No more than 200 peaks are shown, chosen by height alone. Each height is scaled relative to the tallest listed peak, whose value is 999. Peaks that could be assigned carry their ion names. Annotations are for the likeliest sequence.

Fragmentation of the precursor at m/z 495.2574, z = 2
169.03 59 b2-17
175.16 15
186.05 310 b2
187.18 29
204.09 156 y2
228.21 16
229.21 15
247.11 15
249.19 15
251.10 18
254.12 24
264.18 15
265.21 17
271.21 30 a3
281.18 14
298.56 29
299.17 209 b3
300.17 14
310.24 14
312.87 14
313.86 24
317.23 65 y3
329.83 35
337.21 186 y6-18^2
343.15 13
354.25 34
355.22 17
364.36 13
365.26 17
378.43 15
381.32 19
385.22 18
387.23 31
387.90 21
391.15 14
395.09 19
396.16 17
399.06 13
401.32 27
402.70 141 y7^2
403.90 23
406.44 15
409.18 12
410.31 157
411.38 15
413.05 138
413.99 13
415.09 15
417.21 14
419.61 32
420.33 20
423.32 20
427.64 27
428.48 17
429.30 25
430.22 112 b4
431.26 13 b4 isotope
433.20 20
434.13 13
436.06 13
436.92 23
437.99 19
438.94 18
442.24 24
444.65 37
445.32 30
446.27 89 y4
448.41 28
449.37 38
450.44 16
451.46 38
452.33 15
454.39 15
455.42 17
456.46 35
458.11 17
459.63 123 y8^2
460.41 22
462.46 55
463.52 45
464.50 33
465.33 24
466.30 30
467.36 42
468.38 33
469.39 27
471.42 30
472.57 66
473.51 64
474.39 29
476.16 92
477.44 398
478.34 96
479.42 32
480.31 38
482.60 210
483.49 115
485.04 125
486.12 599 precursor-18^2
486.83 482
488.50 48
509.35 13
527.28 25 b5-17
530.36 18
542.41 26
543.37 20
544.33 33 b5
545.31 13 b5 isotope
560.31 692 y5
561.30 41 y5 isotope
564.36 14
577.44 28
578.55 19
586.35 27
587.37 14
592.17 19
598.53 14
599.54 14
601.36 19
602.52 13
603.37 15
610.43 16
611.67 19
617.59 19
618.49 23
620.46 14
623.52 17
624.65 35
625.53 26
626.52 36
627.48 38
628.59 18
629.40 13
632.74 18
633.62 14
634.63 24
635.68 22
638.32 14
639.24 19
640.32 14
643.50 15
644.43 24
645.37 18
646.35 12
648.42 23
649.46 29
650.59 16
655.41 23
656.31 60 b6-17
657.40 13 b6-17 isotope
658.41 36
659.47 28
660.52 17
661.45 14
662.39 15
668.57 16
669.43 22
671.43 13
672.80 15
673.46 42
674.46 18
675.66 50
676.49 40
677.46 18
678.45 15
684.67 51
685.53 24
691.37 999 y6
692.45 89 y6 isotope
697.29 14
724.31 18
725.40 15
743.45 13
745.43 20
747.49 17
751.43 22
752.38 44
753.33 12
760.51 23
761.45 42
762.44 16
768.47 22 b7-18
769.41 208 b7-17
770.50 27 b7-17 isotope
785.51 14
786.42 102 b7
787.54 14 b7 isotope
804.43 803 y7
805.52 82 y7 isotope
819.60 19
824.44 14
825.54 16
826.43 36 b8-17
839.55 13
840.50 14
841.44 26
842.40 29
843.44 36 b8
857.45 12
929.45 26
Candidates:
* ANLMNELGK	very strong, 99%
Intensity explained: 50% | Backbone bonds with an ion: 8 of 8 | Protein: Signal recognition particle receptor FtsY (ftsY, Q18BB1) | Taxon: Clostridioides difficile | Precursor neutral mass: 988.500 Da

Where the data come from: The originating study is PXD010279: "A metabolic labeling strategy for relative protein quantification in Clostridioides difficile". Origin (species): Clostridioides difficile 630. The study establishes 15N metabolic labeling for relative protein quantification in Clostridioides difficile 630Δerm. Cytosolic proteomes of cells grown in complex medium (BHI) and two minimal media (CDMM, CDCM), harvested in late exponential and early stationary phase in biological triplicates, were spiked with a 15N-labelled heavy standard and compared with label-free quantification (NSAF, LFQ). Experimental condition: strain: 630Δerm; material: cells; extract: cytosolic protein fraction; medium: brain heart infusion (BHI) complex medium; time: late exponential phase; internal standard: 15N-labelled cells grown on 15N-CDCM. Cleavage enzyme: trypsin. Spectra were acquired by CID fragmentation; the instrument was LTQ Orbitrap Velos. Fragment m/z values are accurate only to about 0.5.